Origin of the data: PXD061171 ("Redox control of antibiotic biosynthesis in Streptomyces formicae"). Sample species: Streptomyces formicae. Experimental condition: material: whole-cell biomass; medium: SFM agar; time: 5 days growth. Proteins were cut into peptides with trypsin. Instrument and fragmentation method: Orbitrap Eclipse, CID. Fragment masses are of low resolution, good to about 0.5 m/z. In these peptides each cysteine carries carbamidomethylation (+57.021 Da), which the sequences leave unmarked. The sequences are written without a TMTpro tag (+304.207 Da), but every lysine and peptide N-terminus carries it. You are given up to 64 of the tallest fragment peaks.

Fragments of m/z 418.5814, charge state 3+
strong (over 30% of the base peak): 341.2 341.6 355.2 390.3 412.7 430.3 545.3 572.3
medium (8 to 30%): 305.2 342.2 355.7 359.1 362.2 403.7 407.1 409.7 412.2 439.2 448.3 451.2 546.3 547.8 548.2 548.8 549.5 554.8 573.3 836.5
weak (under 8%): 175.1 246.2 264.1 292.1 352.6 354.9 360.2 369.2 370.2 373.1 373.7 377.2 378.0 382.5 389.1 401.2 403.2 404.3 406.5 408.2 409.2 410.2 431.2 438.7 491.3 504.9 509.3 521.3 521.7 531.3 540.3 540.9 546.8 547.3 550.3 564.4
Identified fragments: 175.1 y1+ +R; 246.2 y2+ +A; 359.1 y3+ +I; 430.3 y4+ +A; 545.3 y5+ +D; 341.6 y6++ +H; 370.2 y7++ +G; 836.5 y8+ +P; 572.3 b3+ +LPG; 355.2 b4++ +H; 448.3 b6++ +DA; 504.9 b7++ +I; 540.3 b8++ +A; 409.7 y8-H2O++; 403.7 b5-H2O++; 439.2 b6-H2O++; 390.3 a1+; 360.2 y3+ isotope; 431.2 y4+ isotope; 546.3 y5+ isotope; 573.3 b3+ isotope
Candidate peptides:
1. LPGHDAIAR	0.99
Mods: only the fixed ones
Formula: C49[13C]7H93N15[15N]2O15
Precursor mass error: +0.9 ppm
Matched intensity: 51%
Bonds covered: 8 of 8
Protein match: Potassium channel protein (KY5_4125, A0A291QCF0)
Residues: 3-11
Observed mass: 1252.722 Da
Order not fixed by the main ion series: none